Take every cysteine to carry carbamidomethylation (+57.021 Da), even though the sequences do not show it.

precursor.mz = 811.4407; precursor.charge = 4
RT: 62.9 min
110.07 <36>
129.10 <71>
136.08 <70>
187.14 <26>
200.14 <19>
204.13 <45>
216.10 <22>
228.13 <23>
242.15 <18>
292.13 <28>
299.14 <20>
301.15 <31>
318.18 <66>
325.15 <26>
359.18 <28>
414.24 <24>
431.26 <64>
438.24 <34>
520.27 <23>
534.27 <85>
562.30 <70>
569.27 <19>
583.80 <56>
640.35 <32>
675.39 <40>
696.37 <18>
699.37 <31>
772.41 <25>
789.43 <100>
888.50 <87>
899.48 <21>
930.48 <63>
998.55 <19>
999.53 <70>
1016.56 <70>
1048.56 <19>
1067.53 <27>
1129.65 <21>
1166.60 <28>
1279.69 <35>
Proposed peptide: KGIYSFSFHVIKVYQSQTIQVNLMLNGK
Conf.: very strong, 99%
Elemental formula: C150H236N38O40S; Calculated monoisotopic mass: 3241.7322 Da; Precursor error: +0.5 ppm; Share of listed intensity explained: 88%; Measured neutral mass: 3241.734 Da; Order not shown by the fragments: K1-F6, S7-F8, K12-Q15, S16-T18, G27-K28
Assigned peaks: 110.07 imm(H); 129.10 y1-H2O; 136.08 imm(Y); 200.14 int(QV-CO); 204.13 y2; 216.10 int(QS); 228.13 int(QV); 242.15 int(IQ); 292.13 int(YQ); 301.15 y3-NH3; 318.18 y3; 359.18 int(NLM); 414.24 y4-NH3; 431.26 y4; 534.27 b9++; 562.30 y5; 583.80 b10++; 640.35 b11++; 675.39 y6; 696.37 b6; 772.41 y7-NH3; 789.43 y7; 888.50 y8; 899.48 b15++; 930.48 b8; 999.53 y9-NH3; 1016.56 y9; 1048.56 b18-H2O++; 1067.53 b9; 1129.65 y10; 1166.60 b10; 1279.69 b11

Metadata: Sample from Homo sapiens. Digestion of the proteins employed trypsin. Precursors were fragmented using HCD.